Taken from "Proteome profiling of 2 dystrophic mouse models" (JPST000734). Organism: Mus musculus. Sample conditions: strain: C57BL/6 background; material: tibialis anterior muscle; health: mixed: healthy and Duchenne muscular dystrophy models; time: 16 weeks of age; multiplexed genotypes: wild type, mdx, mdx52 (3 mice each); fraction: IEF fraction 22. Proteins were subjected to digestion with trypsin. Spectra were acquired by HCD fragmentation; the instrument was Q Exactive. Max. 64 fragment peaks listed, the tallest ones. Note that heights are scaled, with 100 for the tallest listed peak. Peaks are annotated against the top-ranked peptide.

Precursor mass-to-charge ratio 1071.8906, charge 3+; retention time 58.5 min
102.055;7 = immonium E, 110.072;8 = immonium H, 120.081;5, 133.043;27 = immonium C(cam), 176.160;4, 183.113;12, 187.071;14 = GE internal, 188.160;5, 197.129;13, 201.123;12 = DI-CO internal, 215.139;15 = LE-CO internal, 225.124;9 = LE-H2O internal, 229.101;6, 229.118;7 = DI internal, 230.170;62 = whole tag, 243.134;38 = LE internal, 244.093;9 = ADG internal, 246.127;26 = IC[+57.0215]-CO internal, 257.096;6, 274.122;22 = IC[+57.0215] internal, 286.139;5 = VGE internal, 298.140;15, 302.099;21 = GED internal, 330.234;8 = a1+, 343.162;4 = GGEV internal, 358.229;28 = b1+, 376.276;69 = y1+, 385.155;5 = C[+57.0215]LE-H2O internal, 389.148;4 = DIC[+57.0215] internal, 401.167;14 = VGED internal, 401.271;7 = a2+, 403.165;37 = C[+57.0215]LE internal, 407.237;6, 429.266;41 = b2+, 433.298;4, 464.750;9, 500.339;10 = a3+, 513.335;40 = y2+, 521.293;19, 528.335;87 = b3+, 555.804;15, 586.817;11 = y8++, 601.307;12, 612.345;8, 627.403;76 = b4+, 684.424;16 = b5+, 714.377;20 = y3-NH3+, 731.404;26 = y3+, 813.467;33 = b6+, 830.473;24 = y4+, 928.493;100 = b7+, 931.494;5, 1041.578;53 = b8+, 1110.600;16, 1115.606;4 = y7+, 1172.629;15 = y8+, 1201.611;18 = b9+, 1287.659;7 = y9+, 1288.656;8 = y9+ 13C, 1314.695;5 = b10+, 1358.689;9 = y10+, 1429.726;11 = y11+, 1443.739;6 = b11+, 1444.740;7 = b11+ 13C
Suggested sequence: [+229.1629]-QAVVGEDIC[+57.0215]LELEVAADGGEVVW[+31.9898]HK[+229.1629]
Assignment confidence: 90%
Error: +2.2 ppm
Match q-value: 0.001
Protein: Obscurin (Obscn, A2AAJ9)
Residues: 5582-5606
Protein's organism: Mus musculus
Precursor neutral mass: 3212.650 Da